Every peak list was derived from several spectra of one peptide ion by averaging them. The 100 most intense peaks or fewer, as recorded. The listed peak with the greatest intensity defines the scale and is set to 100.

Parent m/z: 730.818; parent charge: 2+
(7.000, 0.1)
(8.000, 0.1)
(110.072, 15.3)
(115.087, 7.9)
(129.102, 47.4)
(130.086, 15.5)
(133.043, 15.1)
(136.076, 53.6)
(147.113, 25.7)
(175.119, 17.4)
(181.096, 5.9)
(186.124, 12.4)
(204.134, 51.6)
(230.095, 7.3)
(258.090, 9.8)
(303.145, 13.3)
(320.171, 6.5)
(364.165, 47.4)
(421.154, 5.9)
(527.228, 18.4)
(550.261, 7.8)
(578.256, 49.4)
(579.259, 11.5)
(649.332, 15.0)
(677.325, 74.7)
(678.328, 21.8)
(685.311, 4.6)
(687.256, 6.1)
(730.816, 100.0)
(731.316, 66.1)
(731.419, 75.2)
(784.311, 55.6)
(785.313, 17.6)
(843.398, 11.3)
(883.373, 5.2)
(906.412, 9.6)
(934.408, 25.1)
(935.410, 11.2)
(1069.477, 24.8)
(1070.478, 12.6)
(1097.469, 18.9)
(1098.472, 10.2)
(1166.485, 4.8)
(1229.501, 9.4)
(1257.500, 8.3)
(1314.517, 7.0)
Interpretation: YREEVPC(cam)YC(cam)GK
P(correct): 99%
Competing matches: -
Mods: carbamidomethylation on C7 and carbamidomethylation on C9 | Intensity explained: 86% | Protein match: Fructokinase (mak, P23917) | Residues: 170-180 | Taxon: Escherichia coli
Assigned peaks: 129.10 (y1-H2O); 130.09 (y1-NH3); 133.04 (Imm-C(cam)); 136.08 (Imm-Y); 147.11 (y1); 186.12 (y2-H2O); 204.13 (y2); 230.10 (internal-PC(cam)-CO); 258.09 (internal-PC(cam)); 303.15 (b2-NH3); 320.17 (b2); 364.17 (y3); 421.15 (internal-PC(cam)Y); 527.23 (y4); 550.26 (a4); 578.26 (b4); 579.26 (b4+i); 649.33 (a5); 677.33 (b5); 678.33 (b5+i); 687.26 (y5); 730.82 (precursor^2); 731.32 (precursor^2+i); 784.31 (y6); 785.31 (y6+i); 883.37 (y7); 906.41 (a7); 934.41 (b7); 935.41 (b7+i); 1069.48 (a8); 1070.48 (a8+i); 1097.47 (b8); 1098.47 (b8+i); 1229.50 (a9); 1257.50 (b9); 1314.52 (b10)

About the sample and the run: The sample comes from Escherichia coli. Which fragmentation method? HCD.